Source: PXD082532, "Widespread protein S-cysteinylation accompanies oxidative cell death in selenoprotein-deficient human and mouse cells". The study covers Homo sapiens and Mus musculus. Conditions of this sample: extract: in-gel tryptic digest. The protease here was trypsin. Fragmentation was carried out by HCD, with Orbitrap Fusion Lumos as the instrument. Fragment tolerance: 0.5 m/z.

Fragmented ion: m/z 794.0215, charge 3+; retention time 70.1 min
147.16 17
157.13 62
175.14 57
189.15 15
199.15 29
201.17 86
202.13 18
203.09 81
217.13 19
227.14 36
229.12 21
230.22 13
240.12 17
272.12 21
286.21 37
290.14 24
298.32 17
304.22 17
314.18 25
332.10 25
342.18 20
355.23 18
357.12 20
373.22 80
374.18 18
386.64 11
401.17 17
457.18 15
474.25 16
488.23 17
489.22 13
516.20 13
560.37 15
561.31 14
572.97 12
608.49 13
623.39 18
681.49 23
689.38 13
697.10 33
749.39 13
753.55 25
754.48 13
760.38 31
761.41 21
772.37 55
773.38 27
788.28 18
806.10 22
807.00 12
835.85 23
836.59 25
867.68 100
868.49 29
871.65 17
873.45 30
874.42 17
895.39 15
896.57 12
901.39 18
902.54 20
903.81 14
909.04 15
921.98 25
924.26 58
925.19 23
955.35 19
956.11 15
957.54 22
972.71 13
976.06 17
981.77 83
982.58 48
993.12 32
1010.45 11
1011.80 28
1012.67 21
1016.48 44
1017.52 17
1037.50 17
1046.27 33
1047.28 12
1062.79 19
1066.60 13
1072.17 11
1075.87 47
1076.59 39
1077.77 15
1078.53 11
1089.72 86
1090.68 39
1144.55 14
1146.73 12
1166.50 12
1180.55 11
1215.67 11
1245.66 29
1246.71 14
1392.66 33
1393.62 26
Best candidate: SDSEDIC(nem)LFTKDEPNSTPEK
Posterior probability: 0.99
Could also be: -
Calculated monoisotopic mass: 2379.0424 Da
Precursor error: +0.1 ppm
Explained intensity: 43%
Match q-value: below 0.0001
Source protein: Ribosomal L1 domain-containing protein 1 (RSL1D1, O76021)
Residues whose order the peaks leave open: S1-D2, P14-N15, P18-E19
Annotation:
mz,ion
867.68,y14^2
1089.72,y18^2
981.77,y16^2
203.09,b2
373.22,y3
924.26,y15^2
175.14,a2
772.37,y7
1016.48,y9
1046.27,y17^2
697.10,y12^2
1392.66,y12
1245.66,y11
773.38,y7 iso1
1393.62,y12 iso1
753.55,y13^2
290.14,b3
272.12,b3-18
355.23,y3-18
623.39,y11^2
788.28,precursor-18^3
374.18,y3 iso1
901.39,y8
401.17,b4-18
147.16,y1
1017.52,y9 iso1
474.25,y4
561.31,y5
1246.71,y11 iso1
1144.55,y10
516.20,b5-18
572.97,y10^2